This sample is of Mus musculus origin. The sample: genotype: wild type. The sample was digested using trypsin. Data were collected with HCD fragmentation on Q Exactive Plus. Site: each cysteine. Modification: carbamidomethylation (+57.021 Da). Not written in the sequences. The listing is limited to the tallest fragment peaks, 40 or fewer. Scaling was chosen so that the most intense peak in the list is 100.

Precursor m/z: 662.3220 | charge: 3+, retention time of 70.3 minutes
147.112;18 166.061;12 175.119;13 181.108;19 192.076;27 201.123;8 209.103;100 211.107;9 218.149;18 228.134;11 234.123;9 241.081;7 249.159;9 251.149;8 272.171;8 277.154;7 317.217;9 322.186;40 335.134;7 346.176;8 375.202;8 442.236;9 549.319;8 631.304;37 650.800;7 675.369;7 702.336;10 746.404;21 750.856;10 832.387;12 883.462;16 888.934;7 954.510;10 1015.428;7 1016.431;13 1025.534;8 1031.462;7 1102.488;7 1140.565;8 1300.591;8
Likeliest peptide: AHLYSLCDAAHAQTEVAK 99%
Formula: C85H133N25O28S; Theoretical neutral mass: 1983.9473 Da; Error: -1.6 ppm; Termini: one end was not made by the enzyme; Order not fixed by the main ion series: A1-H2, S5-L6, Q13-E15
Assigned peaks:
147.112;18[y_1] 166.061;12[unassigned] 175.119;13[unassigned] 181.108;19[a_2] 192.076;27[unassigned] 201.123;8[y_2-NH3] 209.103;100[b_2] 211.107;9[unassigned] 218.149;18[y_2] 228.134;11[unassigned] 234.123;9[b_4-H2O^2+] 241.081;7[unassigned] 249.159;9[internal LY-CO] 251.149;8[internal HL] 272.171;8[unassigned] 277.154;7[internal LY] 317.217;9[y_3] 322.186;40[b_3] 335.134;7[unassigned] 346.176;8[unassigned] 375.202;8[unassigned] 442.236;9[y_8^2+] 549.319;8[unassigned] 631.304;37[unassigned] 650.800;7[y_12^2+] 675.369;7[y_6] 702.336;10[unassigned] 746.404;21[y_7] 750.856;10[y_14^2+] 832.387;12[y_15^2+] 883.462;16[y_8] 888.934;7[y_16^2+] 954.510;10[unassigned] 1015.428;7[unassigned] 1016.431;13[unassigned] 1025.534;8[y_10] 1031.462;7[b_9] 1102.488;7[b_10] 1140.565;8[y_11] 1300.591;8[y_12]